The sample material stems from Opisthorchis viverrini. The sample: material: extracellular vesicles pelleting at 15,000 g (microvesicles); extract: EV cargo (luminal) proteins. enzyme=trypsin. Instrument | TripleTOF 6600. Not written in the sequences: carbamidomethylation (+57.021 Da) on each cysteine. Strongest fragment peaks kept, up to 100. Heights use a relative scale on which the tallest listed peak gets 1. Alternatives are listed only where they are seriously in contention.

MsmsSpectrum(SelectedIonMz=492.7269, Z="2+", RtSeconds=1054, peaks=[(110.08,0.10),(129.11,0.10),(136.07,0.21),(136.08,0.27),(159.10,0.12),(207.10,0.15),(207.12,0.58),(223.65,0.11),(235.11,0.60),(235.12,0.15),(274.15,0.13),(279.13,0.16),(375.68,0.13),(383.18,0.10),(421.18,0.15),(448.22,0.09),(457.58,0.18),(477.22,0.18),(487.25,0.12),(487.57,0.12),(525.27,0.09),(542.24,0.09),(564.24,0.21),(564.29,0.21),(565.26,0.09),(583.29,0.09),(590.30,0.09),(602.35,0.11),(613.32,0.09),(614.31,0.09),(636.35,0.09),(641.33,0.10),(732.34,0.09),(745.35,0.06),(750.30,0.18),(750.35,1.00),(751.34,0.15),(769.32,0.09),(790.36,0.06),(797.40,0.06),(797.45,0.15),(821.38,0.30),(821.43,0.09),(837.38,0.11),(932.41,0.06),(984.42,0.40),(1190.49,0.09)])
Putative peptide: YAWSDSAGK
Certainty: 80%
Neutral mass: 983.439 Da
Labelled peaks:
- a2, 207.12
- b2, 235.11
- y7²⁺, 375.68
- b3, 421.18
- y5, 477.22
- y7-H2O, 732.34
- y7, 750.35
- y8, 821.38